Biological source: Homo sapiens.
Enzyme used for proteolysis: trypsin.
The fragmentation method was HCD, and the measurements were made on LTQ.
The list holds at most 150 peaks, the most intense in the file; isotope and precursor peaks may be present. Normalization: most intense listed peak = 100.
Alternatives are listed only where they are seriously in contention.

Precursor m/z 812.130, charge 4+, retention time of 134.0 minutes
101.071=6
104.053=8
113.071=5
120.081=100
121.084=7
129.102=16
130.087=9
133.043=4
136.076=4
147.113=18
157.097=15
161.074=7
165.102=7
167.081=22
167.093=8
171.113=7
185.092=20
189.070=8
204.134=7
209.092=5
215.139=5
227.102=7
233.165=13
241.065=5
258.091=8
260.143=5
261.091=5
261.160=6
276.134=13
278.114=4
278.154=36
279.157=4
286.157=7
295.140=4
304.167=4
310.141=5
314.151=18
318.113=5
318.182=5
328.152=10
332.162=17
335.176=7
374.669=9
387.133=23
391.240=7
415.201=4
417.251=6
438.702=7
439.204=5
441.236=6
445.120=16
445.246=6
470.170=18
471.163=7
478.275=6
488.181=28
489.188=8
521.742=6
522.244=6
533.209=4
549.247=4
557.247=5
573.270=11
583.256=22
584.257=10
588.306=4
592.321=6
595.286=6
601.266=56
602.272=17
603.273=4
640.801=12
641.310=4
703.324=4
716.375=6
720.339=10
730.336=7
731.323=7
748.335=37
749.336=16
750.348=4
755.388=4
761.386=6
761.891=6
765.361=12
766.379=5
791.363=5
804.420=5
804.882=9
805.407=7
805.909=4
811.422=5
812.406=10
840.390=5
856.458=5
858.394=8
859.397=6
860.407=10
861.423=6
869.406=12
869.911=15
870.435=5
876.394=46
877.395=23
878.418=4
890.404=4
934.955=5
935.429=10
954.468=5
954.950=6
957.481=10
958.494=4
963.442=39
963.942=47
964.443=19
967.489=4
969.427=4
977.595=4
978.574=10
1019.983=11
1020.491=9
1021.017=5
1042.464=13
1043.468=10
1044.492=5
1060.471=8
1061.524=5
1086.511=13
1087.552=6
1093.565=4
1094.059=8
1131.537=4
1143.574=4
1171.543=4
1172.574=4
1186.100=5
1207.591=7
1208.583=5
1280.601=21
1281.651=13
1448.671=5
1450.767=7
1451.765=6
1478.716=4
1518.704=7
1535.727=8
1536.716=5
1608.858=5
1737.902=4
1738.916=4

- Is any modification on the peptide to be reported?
  Yes. To report: carbamidomethylation on C1 and carbamidomethylation on H19.

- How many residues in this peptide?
  Peptide length = 28 residues.

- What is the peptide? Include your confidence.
  C(cam)PETLFQPSFIGMESAGIH(cam)ETTYNSIMK, 0.90

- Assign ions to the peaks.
  - imm. Q, 101.07
- imm. M, 104.05
- imm. F, 120.08
- imm. F 13C, 121.08
- y1-H2O, 129.10
- y1-NH3, 130.09
- a1, 133.04
- imm. Y, 136.08
- y1, 147.11
- int(PS-CO), 157.10
- int(GM-CO), 161.07
- int(PS-H2O), 167.08
- int(IG), 171.11
- int(PS), 185.09
- int(GM), 189.07
- int(PE-H2O), 209.09
- int(TL), 215.14
- int(PE), 227.10
- int(LF-CO), 233.17
- b2, 258.09
- y2-H2O, 260.14
- int(ME), 261.09
- int(LF), 261.16
- int(FQ), 276.13
- int(YN), 278.11
- y2, 278.15
- y2 13C, 279.16
- int(PET-H2O), 310.14
- int(PSF-H2O), 314.15
- int(GME), 318.11
- int(FIG), 318.18
- int(PET), 328.15
- int(PSF), 332.16
- b3, 387.13
- y3, 391.24
- int(PETL), 441.24
- int(PSFI), 445.25
- b4-H2O, 470.17
- y4, 478.28
- b4, 488.18
- b4 13C, 489.19
- a5, 573.27
- b5-H2O, 583.26
- b5-H2O 13C, 584.26
- int(PETLF), 588.31
- b5, 601.27
- b5 13C, 602.27
- b5 13C2, 603.27
- y10++, 640.80
- a6, 720.34
- b6, 748.34
- b6 13C, 749.34
- y14++, 804.88
- y15-H2O++, 860.41
- y15++, 869.41
- y15++ 13C, 869.91
- b7, 876.39
- b7 13C, 877.40
- y8, 957.48
- y17++, 963.44
- y17++ 13C, 963.94
- y17++ 13C2, 964.44
- y18++, 1019.98
- y18++ 13C, 1020.49
- b9-H2O, 1042.46
- b9-H2O 13C, 1043.47
- b9, 1060.47
- y9, 1086.51
- y10, 1280.60